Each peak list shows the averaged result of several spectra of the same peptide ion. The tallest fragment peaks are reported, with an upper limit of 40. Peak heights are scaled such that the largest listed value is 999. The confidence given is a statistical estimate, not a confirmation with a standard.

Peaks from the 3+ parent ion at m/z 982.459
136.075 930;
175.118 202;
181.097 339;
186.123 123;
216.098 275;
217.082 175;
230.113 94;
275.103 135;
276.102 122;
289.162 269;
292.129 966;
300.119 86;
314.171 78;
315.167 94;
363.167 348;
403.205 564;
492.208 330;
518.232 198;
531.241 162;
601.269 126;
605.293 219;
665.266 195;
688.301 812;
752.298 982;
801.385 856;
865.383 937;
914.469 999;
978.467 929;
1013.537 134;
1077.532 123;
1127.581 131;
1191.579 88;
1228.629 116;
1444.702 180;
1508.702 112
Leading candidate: YQAELSQM(ox)QTQISETNVILSM(ox)DNNR - 99%
Modified residues: oxidation on M8 and oxidation on M21
Formula: C120H197N35O47S2
Calculated monoisotopic mass: 2944.3543 Da
Backbone bonds with an ion: 15 of 24
Residues the ladder does not order: Y1-Q2, S6-I12, S13-T15
Fragment assignments:
- y8-64, 914.47
- y6, 752.30
- b2, 292.13
- y7, 865.38
- imm(Y), 136.08
- y8, 978.47
- y7-64, 801.39
- y6-64, 688.30
- y3, 403.21
- b3, 363.17
- b4, 492.21
- int SQ, 216.10
- y2, 289.16
- b5, 605.29
- y1, 175.12
- y4, 518.23
- y5, 665.27
- y13-64, 1444.70
- int SE, 217.08
- b2-17, 275.10
- y9-64, 1013.54
- y10-64, 1127.58
- y5-64, 601.27
- y9, 1077.53
- int QM(ox), 276.10
- y11-64, 1228.63
- y13, 1508.70
- int QT, 230.11
- int TNV, 315.17
- y10, 1191.58
- int AEL, 314.17

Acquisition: Biological source: Homo sapiens. Fragmentation = HCD.